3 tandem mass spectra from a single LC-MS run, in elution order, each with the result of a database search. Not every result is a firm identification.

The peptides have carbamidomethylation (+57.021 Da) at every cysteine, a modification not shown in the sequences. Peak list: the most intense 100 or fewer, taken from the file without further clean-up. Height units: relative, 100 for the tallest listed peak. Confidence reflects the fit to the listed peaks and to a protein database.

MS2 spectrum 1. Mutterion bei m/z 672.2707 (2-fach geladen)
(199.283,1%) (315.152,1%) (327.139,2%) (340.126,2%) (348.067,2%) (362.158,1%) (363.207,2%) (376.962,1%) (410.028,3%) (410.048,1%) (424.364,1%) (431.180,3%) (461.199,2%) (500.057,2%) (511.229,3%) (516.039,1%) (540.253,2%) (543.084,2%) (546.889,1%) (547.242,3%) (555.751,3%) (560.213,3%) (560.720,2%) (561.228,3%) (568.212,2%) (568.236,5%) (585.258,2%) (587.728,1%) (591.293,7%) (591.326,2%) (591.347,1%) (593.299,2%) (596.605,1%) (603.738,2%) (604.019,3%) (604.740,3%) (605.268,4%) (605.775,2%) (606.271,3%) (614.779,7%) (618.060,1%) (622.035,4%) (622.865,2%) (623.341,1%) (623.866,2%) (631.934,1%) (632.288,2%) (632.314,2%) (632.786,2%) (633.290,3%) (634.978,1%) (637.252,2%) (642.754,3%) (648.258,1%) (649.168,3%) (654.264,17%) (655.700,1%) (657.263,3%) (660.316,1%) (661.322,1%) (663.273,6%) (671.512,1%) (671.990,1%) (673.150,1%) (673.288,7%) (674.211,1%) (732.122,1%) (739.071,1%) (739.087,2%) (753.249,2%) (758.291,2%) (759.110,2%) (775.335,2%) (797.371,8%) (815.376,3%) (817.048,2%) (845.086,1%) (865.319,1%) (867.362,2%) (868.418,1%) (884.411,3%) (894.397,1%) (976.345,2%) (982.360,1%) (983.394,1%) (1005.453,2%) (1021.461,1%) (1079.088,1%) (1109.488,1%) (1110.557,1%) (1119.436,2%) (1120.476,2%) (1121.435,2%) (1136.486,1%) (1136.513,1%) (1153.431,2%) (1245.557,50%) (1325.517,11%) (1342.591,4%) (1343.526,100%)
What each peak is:
b3+ 362.158
b4-H2O+ 431.180
y9-H3PO4++ 511.229
b5-H2O+ 568.236
y5+ 591.293
y10++ 603.738
y6-H3PO4+ 660.316
parent-H2O++ 663.273
b6+ 753.249
y6+ 758.291
y7-H3PO4+ 797.371
y8-H3PO4+ 884.411
y9-H3PO4+ 1021.461
y9+ 1119.436
parent+ 1343.526
Best match: HSHSHS(+79.97)PMSTR
Match probability: 70%
Next best: HSHS(+79.97)HSPMSTR (15%)
Protein match: Transformer-2 protein homolog beta (TRA2B, P62995) | Taxon: Homo sapiens

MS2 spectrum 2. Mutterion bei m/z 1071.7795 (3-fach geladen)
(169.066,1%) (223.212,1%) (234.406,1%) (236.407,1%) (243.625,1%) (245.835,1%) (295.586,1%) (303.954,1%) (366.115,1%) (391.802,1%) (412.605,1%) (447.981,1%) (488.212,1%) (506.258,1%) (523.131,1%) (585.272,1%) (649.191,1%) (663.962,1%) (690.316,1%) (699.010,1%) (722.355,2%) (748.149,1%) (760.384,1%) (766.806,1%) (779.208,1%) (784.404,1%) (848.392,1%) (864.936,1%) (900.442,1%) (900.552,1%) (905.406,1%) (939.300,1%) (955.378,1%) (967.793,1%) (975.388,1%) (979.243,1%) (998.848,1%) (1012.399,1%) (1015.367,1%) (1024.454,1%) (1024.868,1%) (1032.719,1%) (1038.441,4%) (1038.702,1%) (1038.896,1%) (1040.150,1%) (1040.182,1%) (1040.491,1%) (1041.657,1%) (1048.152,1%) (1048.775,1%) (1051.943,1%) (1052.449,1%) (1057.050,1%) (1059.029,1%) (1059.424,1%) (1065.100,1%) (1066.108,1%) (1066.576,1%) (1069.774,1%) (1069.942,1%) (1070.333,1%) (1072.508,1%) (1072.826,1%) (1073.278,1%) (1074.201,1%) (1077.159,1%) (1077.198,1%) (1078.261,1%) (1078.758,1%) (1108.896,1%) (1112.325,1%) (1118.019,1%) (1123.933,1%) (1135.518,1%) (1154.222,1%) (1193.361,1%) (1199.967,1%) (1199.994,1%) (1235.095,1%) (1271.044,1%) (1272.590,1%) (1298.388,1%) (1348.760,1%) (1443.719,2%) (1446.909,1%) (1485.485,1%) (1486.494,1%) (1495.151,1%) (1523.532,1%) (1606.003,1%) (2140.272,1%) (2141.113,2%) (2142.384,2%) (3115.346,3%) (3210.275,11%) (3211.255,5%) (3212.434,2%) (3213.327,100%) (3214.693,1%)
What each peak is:
b4+ 523.131
b6-H3PO4+ 649.191
y6+ 690.316
y14++ 722.355
y17++ 864.936
y18++ 900.442
parent-NH3+++ 1066.108
b11+ 1112.325
y14+ 1443.719
b15+ 1485.485
b15+ 13C 1486.494
parent+ 3213.327
Best match: S(+79.97)HMSGS(+79.97)PGPGGSNTAPSTPVIGGSDKPGMEEK
Match probability: 10%
Next best: SHMSGS(+79.97)PGPGGS(+79.97)NTAPSTPVIGGSDKPGMEEK (10%); SHMS(+79.97)GS(+79.97)PGPGGSNTAPSTPVIGGSDKPGMEEK (10%); SHMSGS(+79.97)PGPGGSNT(+79.97)APSTPVIGGSDKPGMEEK (5%)

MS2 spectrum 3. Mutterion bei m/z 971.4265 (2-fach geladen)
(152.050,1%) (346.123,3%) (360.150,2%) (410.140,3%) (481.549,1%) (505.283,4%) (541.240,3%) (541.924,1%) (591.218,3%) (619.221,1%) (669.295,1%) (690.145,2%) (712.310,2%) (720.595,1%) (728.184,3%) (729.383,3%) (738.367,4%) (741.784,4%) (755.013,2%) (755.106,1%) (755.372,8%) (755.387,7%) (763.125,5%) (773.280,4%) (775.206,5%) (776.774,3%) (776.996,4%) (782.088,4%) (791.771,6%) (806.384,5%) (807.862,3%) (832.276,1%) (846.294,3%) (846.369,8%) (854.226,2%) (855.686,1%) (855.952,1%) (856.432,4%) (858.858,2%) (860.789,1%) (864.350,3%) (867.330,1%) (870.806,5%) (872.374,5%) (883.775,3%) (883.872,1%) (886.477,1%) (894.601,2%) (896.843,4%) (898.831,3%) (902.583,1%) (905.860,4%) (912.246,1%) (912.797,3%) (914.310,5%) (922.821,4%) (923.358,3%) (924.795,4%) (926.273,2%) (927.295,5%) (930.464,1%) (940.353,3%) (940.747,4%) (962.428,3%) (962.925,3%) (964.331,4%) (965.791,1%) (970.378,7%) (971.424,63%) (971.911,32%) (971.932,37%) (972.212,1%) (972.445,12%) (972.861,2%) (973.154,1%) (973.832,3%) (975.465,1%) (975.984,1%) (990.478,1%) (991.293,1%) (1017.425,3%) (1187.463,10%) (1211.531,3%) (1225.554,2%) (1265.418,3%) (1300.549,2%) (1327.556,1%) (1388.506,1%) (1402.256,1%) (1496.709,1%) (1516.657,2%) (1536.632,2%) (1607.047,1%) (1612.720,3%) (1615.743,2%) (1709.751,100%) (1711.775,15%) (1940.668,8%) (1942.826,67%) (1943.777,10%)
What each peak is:
b6+ 541.240
y5+ 619.221
b8+ 755.372
y17-H3PO4++ 806.384
y17-H2O++ 846.369
parent-H2O++ 962.428
parent-H2O++ 13C 962.925
parent++ 971.424
parent++ 13C 971.932
y11+ 1187.463
y12+ 1300.549
y17+ 1709.751
Best match: MTPPGGTLPGAEDVYGGS(+79.97)R
Match probability: 80%
Next best: MTPPGGTLPGAEDVY(+79.97)GGSR (10%)
Protein match: POU domain, class 3, transcription factor 2 (POU3F2, P20265) | Taxon: Homo sapiens

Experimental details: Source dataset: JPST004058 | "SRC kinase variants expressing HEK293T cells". The sample derives from Homo sapiens. Experimental condition: strain: HEK293T; material: cell lysate; extract: TiO2 phosphopeptide enrichment. For digestion, trypsin was used.